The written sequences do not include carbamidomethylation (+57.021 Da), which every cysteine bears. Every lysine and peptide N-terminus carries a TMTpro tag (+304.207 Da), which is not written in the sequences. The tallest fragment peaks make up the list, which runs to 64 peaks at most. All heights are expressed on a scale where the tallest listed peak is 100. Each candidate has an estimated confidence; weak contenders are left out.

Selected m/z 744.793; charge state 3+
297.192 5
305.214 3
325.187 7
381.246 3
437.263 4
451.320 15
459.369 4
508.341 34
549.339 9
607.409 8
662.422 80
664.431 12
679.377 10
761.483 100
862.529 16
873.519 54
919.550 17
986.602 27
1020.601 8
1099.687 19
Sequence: MLLPNILLTGTPGVGK
Chance of being right: 99%
Competing matches: none
Formula: C90[13C]14H180N20[15N]4O26S; Monoisotopic mass: 2231.3572 Da; Matched intensity: 94%; Bond coverage: 13 of 15; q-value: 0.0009; Precursor neutral mass: 2231.357 Da; Order taken from the database: M1-L2, P4-N5
Explained peaks:
* 305.214 = cleaved tag
* 325.187 = int LPN
* 381.246 = y5^2+
* 451.320 = y1
* 508.341 = y2
* 549.339 = b2
* 607.409 = y3
* 662.422 = b3
* 664.431 = y4
* 761.483 = y5
* 862.529 = y6
* 873.519 = b5
* 919.550 = y7
* 986.602 = b6
* 1020.601 = y8
* 1099.687 = b7

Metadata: The biological source of the sample is Homo sapiens. Sample details: run type: fraction series; extract: whole proteome (no phospho-enrichment); tmt channels: vehicle (DMSO) or ALK inhibitor (AL1), monoculture or coculture with fibroblasts, 4 replicates each; fraction: 16. Enzyme: trypsin. Acquired on Q Exactive.